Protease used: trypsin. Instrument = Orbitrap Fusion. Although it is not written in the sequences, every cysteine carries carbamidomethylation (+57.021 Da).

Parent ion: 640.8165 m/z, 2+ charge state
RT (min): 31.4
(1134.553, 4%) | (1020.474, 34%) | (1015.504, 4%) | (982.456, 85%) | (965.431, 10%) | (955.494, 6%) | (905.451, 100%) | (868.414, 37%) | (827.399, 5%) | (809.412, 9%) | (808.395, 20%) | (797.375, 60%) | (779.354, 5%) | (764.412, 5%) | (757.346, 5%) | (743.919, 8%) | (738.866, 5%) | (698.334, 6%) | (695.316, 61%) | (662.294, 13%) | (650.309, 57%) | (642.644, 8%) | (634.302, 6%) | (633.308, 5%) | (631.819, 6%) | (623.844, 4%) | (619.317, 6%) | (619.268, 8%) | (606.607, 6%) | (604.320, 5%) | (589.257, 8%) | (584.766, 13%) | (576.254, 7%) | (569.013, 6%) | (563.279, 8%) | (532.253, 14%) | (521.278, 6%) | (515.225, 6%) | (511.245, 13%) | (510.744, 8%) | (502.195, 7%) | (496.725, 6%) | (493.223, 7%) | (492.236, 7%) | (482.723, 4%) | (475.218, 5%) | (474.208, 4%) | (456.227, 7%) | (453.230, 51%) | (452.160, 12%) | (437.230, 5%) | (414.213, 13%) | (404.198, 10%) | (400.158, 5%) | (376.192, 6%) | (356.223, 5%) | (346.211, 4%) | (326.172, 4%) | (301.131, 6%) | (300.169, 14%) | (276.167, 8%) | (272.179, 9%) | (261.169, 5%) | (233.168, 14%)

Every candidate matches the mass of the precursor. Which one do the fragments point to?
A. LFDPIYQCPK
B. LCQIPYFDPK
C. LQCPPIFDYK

Choice A, LFDPIYQCPK. A count of matched b and y ions gives 8 for A, 0 for B and 0 for C.

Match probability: 0.99
Assignments:
mz,ion
905.451,y7
695.316,y5
453.230,y7++
1020.474,y8
808.395,y6
532.253,y4
233.168,a2
662.294,PIYQC internal
452.160,YQC internal
404.198,y3
510.744,y8++
631.819,precursor-H2O++
515.225,y4-NH3
326.172,DPI internal